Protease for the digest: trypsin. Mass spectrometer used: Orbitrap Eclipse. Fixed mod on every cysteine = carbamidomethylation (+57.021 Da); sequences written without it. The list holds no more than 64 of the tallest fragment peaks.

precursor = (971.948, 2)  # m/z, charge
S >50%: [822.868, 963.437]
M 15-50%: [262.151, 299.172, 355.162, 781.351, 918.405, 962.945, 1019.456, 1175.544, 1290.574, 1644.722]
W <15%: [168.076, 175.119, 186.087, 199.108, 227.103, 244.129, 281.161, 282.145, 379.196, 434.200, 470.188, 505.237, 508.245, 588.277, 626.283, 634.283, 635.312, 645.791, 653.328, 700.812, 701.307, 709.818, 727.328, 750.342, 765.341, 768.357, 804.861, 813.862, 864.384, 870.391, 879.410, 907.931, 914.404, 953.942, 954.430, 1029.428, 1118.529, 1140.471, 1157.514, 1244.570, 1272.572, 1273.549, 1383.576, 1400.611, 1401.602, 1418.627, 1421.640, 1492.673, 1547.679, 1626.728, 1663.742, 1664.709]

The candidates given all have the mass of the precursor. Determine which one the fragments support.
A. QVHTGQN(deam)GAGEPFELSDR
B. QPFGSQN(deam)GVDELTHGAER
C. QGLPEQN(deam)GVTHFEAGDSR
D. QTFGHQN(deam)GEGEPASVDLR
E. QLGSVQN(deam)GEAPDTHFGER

QGLPEQN(deam)GVTHFEAGDSR, candidate C. Tally of matched b and y ions: 3 for A, 3 for B, 23 for C, 4 for D and 7 for E.

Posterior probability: 99%
Explained peaks:
b2-H2O: 168.076
y1: 175.119
b2: 186.087
int(PE-CO): 199.108
int(PE): 227.103
y2: 262.151
b3-H2O: 281.161
b3-NH3: 282.145
b3: 299.172
int(PEQ): 355.162
b4-NH3: 379.196
y4: 434.200
int(PEQN(deam)): 470.188
y5: 505.237
b5-NH3: 508.245
y11 2+: 588.277
int(PEQN(deam)GV): 626.283
y6: 634.283
b6-H2O: 635.312
y12 2+: 645.791
b6: 653.328
y13-H2O 2+: 700.812
y13-NH3 2+: 701.307
y13 2+: 709.818
b7-H2O: 750.342
y14-H2O 2+: 765.341
b7: 768.357
y7: 781.351
y15-H2O 2+: 813.862
y15 2+: 822.868
y16 2+: 879.410
y8: 918.405
prec-H2O 2+: 962.945
prec-NH3 2+: 963.437
y9: 1019.456
y10: 1118.529
y11: 1175.544
y12-H2O: 1272.572
y12-NH3: 1273.549
y12: 1290.574
y13-H2O: 1400.611
y13-NH3: 1401.602
y13: 1418.627
b13-NH3: 1421.640
b14-NH3: 1492.673
y14: 1547.679
y15-H2O: 1626.728
y15: 1644.722
b16-H2O: 1663.742
b16-NH3: 1664.709